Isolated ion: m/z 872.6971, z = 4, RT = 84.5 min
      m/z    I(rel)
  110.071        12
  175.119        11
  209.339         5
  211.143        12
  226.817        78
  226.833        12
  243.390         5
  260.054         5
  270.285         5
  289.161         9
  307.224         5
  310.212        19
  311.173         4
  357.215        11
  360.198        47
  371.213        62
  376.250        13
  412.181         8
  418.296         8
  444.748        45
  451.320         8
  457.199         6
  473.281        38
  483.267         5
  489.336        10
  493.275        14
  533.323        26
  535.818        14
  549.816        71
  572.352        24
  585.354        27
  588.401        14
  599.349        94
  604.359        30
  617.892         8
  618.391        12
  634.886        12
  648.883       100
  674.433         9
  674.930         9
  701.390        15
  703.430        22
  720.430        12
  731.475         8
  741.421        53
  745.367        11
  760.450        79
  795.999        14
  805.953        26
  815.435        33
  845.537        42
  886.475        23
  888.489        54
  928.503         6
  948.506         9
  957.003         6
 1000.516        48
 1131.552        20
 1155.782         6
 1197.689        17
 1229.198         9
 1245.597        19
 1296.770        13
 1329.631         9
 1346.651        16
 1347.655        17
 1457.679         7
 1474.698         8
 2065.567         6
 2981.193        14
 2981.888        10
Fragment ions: 175.119 -> y1 +R, 289.161 -> y2 +N, 360.198 -> y3 +A, 473.281 -> y4 +I, 572.352 -> y5 +V, 701.390 -> y6 +E, 815.435 -> y7 +N, 886.475 -> y8 +A, 1000.516 -> y9 +N, 1131.552 -> y10 +M, 1245.597 -> y11 +N, 1346.651 -> y12 +T, 1474.698 -> y13 +Q, 418.296 -> b1 +(+304.21)-L, 533.323 -> b2 +D, 604.359 -> b3 +A, 741.421 -> b4 +H, 371.213 -> b4++, 888.489 -> b5 +F, 444.748 -> b5++, 493.275 -> b6++ +P, 549.816 -> b7++ +L, 1197.689 -> b8 +V, 599.349 -> b8++, 1296.770 -> b9 +V, 648.883 -> b9++, 805.953 -> b11++ +WQ, 928.503 -> b14++ +TGS, 957.003 -> b15++ +G, 1329.631 -> y12-NH3, 1457.679 -> y13-NH3, 948.506 -> b15-NH3++, 211.143 -> int PL, 310.212 -> int PLV, 110.071 -> imm. H, 1347.655 -> y12 13C
Possible sequences: {"(+304.21)-LDAHFPLVVWQTGSGTQTNMNANEVIANR": "very strong, 99%"}
Modified residues: a TMTpro tag on the N-terminus; Backbone bonds with an ion: 25 of 28; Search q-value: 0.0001; From protein: Fumarate hydratase class II (fumC, Q6MNE0); Taxon: Bdellovibrio bacteriovorus; Neutral mass: 3486.759 Da; Order not shown by the fragments: W10-Q11, T12-S14

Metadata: Organism of origin: Bdellovibrio bacteriovorus HD100. Sample conditions: strain: HD100 and K-12 MG1655; material: cell pellet; genotype: wild type; medium: Ca/HEPES buffer. Cleaved with trypsin. Spectra from Orbitrap Fusion Lumos.